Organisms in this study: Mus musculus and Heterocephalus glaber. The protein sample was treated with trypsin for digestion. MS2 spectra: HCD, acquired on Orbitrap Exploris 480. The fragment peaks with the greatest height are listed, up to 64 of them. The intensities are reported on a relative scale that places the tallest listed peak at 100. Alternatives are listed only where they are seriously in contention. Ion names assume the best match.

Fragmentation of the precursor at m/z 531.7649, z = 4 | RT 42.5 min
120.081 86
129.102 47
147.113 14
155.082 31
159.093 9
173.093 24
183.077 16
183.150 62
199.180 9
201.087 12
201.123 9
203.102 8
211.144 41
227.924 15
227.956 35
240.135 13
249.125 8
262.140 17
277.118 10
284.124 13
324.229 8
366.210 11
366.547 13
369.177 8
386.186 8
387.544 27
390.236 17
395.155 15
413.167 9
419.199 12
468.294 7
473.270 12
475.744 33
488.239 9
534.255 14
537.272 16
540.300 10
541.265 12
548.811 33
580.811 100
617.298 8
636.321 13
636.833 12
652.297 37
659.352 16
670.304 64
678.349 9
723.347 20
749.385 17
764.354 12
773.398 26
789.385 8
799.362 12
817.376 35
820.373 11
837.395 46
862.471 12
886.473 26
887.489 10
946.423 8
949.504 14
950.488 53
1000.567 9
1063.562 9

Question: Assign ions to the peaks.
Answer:
mz,ion
147.113,y1
262.140,y2
390.236,y3
537.272,y4
723.347,y5
837.395,y6
419.199,y6²⁺
950.488,y7
475.744,y7²⁺
1063.562,y8
580.811,y9²⁺
387.544,y9³⁺
201.087,b2
129.102,y1-H2O
473.270,y4-CH4SO
659.352,y5-CH4SO
773.398,y6-CH4SO
820.373,y6-NH3
548.811,y9-CH4SO²⁺
183.077,b2-H2O
284.124,b3-H2O
413.167,b4-H2O
541.265,b5-H2O
670.304,b6-H2O
817.376,b7-H2O
946.423,b8-H2O
173.093,a2
183.150,internal-PL-CO
211.144,internal-PL
249.125,internal-EF-CO
277.118,internal-EF
324.229,internal-PLL
488.239,internal-TEKE
534.255,internal-EKEF
120.081,immonium F
159.093,immonium W

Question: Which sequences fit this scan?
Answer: EATEKEFEPLLNWM(+15.99)KDK (prob. 99%)

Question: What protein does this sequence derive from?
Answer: Endoplasmin (Hsp90b1, P08113, Mus musculus), residues 609 to 625; the same sequence is also encoded elsewhere (other genes: 2).

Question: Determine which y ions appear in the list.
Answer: y1, y2, y3, y4, y5, y6, y7, y8 and y9.

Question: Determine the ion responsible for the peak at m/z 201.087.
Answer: The peak at m/z 201.087 belongs to b2, i.e. the first 2 residues (EA), charge 1+.

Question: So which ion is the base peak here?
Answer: m/z 580.811 represents y9²⁺, namely the last 9 residues (PLLNWMKDK), charge 2+.